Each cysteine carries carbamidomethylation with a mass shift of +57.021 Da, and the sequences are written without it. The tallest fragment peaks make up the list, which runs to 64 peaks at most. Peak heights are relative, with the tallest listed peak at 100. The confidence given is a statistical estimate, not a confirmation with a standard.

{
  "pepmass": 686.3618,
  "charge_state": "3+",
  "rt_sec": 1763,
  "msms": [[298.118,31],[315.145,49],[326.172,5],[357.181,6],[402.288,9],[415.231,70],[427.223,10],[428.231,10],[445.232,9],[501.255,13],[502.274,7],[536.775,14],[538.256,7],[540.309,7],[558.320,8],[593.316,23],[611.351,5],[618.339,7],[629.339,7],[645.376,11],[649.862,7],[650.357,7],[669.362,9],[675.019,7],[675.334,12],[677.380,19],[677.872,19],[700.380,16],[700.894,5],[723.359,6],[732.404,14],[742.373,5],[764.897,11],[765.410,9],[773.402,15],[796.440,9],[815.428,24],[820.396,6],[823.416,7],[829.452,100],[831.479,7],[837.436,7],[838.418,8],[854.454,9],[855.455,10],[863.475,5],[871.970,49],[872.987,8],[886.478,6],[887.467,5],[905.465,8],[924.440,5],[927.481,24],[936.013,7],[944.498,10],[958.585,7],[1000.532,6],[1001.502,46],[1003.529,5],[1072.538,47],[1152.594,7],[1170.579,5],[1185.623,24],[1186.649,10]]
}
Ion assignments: 402.29 y3, 645.38 y6, 732.40 y7, 829.45 y8, 415.23 y8++, 944.50 y9, 1001.50 y10, 501.26 y10++, 1072.54 y11, 536.78 y11++, 1185.62 y12, 593.32 y12++, 649.86 y13++, 700.38 y14++, 764.90 y15++, 815.43 y16++, 871.97 y17++, 936.01 y18++, 315.15 b2, 428.23 b3, 927.48 y18-NH3++, 298.12 b2-NH3, 854.45 b7-H2O, 357.18 internal LAGD, 445.23 internal LTET, 650.36 y13++ 13C
Peptide candidates:
- WQLTETLLAGDPSGADKVR - 99%
Molecular formula: C90H145N25O30; Calculated monoisotopic mass: 2056.0589 Da; Backbone bonds with an ion: 14 of 18; Species: Myxococcus xanthus; Observed mass: 2056.064 Da

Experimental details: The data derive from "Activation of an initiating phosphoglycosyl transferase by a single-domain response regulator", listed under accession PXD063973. Sample source (organism): Myxococcus xanthus DK 1622. Recorded for this sample: strain: DK1622 background; material: cells. The enzyme used for digestion was trypsin. Peptides were fragmented with HCD and the spectra were recorded on Orbitrap Exploris 480.